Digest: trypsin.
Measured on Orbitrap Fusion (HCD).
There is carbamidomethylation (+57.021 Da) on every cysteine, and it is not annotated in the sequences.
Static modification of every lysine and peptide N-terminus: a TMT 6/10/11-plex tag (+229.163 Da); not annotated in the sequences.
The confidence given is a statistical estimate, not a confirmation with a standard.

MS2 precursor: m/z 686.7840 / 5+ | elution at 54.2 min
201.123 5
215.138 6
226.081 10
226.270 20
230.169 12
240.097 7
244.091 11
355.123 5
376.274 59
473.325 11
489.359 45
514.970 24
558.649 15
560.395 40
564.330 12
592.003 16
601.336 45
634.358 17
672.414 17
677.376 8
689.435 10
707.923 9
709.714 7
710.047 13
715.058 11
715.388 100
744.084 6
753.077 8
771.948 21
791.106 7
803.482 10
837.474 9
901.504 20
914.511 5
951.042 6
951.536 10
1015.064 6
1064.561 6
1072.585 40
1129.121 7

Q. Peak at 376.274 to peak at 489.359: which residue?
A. Subtraction gives 113.085, which matches the residue mass of leucine or isoleucine (L/I) (113.084).

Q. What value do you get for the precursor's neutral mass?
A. 3428.884 Da, from (m/z − 1.00728) × 5.

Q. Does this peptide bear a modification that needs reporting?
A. The answer is no.

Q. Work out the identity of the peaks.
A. 376.274 = y1 +K; 489.359 = y2 +L; 560.395 = y3 +A; 689.435 = y4 +E; 803.482 = y5 +N; 707.923 = b8++; 771.948 = b9++ +Q; 514.970 = b9+++; 837.474 = b10++ +M; 558.649 = b10+++; 901.504 = b11++ +Q; 601.336 = b11+++; 951.042 = b12++ +V; 634.358 = b12+++; 1015.064 = b13++ +Q; 1072.585 = b14++ +D; 715.388 = b14+++; 1129.121 = b15++ +I; 753.077 = b15+++; 672.414 = y4-NH3; 201.123 = int. SL; 244.091 = int. QD; 230.169 = whole tag; 951.536 = b12++ 13C

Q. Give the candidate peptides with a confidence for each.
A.
* RVNKEESLQMQVQDILEQNEALK, 99%

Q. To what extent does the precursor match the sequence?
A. The computed m/z is 686.7854; the error is therefore -2.0 ppm.

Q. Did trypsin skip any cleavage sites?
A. Missed sites: 2, after R1 and K4.